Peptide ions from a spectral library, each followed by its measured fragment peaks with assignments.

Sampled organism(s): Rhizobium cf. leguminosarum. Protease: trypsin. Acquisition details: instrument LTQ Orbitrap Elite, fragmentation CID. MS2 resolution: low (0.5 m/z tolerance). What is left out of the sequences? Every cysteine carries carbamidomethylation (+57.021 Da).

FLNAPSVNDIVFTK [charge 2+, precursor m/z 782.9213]
[232.85, 4] [247.77, 2] [260.91, 4] [b2+] [281.79, 2] [287.82, 2] [298.85, 2]
[326.85, 2] [332.97, 4] [375.01, 11] [b3+] [375.89, 2] [b3+ iso1] [394.93, 9] [y3+] [401.02, 3]
[418.09, 6] [a4+] [418.99, 2] [446.01, 25] [b4+] [447.08, 3] [b4+ iso1] [484.93, 3] [485.19, 3]
[494.09, 5] [y4+] [503.10, 8] [504.03, 4] [528.03, 2] [546.17, 3] [560.24, 21] [y10++]
[569.09, 2] [583.05, 2] [586.93, 2] [595.69, 3] [y11++] [600.11, 3] [601.10, 2]
[602.16, 4] [a6+] [603.18, 2] [609.17, 2] [617.11, 3] [618.19, 6] [627.15, 3]
[645.17, 2] [652.67, 8] [y12++] [659.20, 2] [667.13, 2] [667.76, 2] [673.17, 4]
[683.19, 3] [683.62, 3] [684.15, 7] [697.19, 7] [697.62, 7] [698.16, 2]
[709.33, 2] [709.79, 2] [711.27, 2] [712.11, 2] [b7-NH3+] [715.18, 2] [725.82, 2]
[747.36, 2] [764.19, 5] [765.33, 3] [771.18, 3] [773.24, 3] [773.71, 2]
[774.12, 4] [788.33, 2] [789.23, 3] [830.51, 2] [836.21, 7] [y7+] [837.32, 2] [y7+ iso1]
[919.22, 9] [920.28, 9] [921.27, 3] [934.34, 2] [935.35, 3] [y8+] [936.35, 2] [y8+ iso1]
[947.43, 2] [978.20, 3] [985.62, 2] [1018.42, 4] [1019.39, 2] [1022.38, 4] [y9+]
[1023.44, 3] [y9+ iso1] [1044.31, 3] [1054.45, 2] [1061.24, 2] [1062.32, 5] [1063.46, 2]
[1067.97, 5] [1078.52, 2] [1101.41, 3] [y10-H2O+] [1119.45, 100] [y10+] [1120.44, 44] [y10+ iso1] [1133.52, 2]
[1134.38, 5] [1135.37, 2] [1153.31, 4] [1170.43, 4] [b11+] [1190.45, 10] [y11+] [1191.46, 4] [y11+ iso1]
[1209.49, 2] [1304.53, 9] [y12+] [1305.55, 4] [y12+ iso1] [1418.63, 3] [b13+]
Match probability: 0.99

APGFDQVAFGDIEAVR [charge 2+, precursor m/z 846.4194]
[345.01, 15] [y3+] [370.95, 3] [410.96, 3] [417.01, 17] [469.93, 3] [474.10, 4] [y4+]
[488.03, 9] [b5+] [523.99, 3] [527.15, 5] [587.14, 13] [y5+] [598.10, 3] [b6-H2O+] [599.12, 4] [b6-NH3+]
[616.17, 7] [b6+] [627.26, 4] [644.04, 5] [670.17, 4] [680.11, 5] [681.77, 3]
[681.94, 3] [682.74, 3] [683.30, 4] [687.10, 8] [a7+] [697.26, 8] [702.11, 7] [y6+]
[715.27, 27] [b7+] [716.04, 4] [716.33, 5] [730.28, 3] [743.19, 4] [758.24, 3] [a8+]
[759.22, 41] [y7+] [760.21, 8] [y7+ iso1] [762.28, 4] [768.19, 4] [b8-H2O+] [769.32, 5] [769.91, 6]
[785.58, 3] [786.21, 18] [b8+] [786.63, 5] [788.97, 4] [791.36, 3] [807.43, 3]
[811.01, 100] [y15++] [812.09, 6] [814.14, 4] [815.77, 7] [816.19, 4] [819.11, 4]
[819.68, 5] [825.20, 4] [828.30, 13] [828.82, 10] [829.30, 10] [834.03, 7]
[834.48, 5] [836.82, 27] [837.21, 17] [prec-H2O++] [901.89, 4] [906.37, 43] [y8+] [907.26, 20] [y8+ iso1]
[915.13, 4] [926.70, 4] [933.28, 8] [b9+] [935.23, 6] [936.46, 4] [943.15, 5]
[977.35, 92] [y9+] [978.31, 22] [y9+ iso1] [988.15, 4] [989.04, 4] [1008.82, 4] [1016.12, 3]
[1038.37, 4] [1051.77, 3] [1073.93, 3] [1076.36, 32] [y10+] [1077.37, 12] [y10+ iso1] [1102.43, 3]
[1105.24, 14] [b11+] [1150.37, 14] [1151.45, 5] [1163.32, 4] [1187.60, 4] [1188.29, 4]
[1203.71, 4] [1204.54, 16] [y11+] [1205.54, 9] [y11+ iso1] [1218.38, 5] [b12+] [1219.22, 5] [1277.38, 4]
[1319.51, 25] [y12+] [1320.30, 5] [1320.56, 9] [1347.54, 5] [b13+] [1466.62, 3] [y13+] [1517.60, 9] [b15+]
[1518.50, 4] [b15+ iso1] [1523.55, 10] [y14+] [1524.64, 3] [y14+ iso1] [1544.48, 4]
Match probability: 0.99